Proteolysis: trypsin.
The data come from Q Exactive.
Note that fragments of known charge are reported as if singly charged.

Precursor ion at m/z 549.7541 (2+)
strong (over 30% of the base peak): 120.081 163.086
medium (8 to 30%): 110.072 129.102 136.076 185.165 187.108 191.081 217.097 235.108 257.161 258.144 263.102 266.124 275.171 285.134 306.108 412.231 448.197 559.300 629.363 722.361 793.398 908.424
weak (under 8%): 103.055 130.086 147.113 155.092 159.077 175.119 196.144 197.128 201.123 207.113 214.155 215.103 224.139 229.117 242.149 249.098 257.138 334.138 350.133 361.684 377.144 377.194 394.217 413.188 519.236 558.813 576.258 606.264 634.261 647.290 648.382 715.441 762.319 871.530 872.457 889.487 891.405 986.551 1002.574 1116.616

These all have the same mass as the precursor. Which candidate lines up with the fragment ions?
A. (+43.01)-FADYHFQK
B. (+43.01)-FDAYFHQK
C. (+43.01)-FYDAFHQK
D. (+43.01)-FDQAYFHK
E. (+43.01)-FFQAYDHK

B

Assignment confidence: good
Peak annotations:
  120.081 immonium F
  163.086 a1
  110.072 immonium H
  191.081 b1
  306.108 b2
  908.424 y7
  136.076 immonium Y
  412.231 y3
  559.300 y4
  722.361 y5
  793.398 y6
  266.124 internal HQ
  258.144 y2-NH3
  285.134 internal FH
  275.171 y2
  235.108 internal AY
  257.161 y2-H2O
  448.197 internal YFH
  129.102 y1-H2O
  377.144 b3
  147.113 y1
  519.236 internal AYFH
  207.113 internal AY-CO
  130.086 y1-NH3
  576.258 internal YFHQ
  257.138 internal FH-CO
  350.133 internal DAY
  891.405 y7-NH3
  361.684 y5++
  394.217 y3-H2O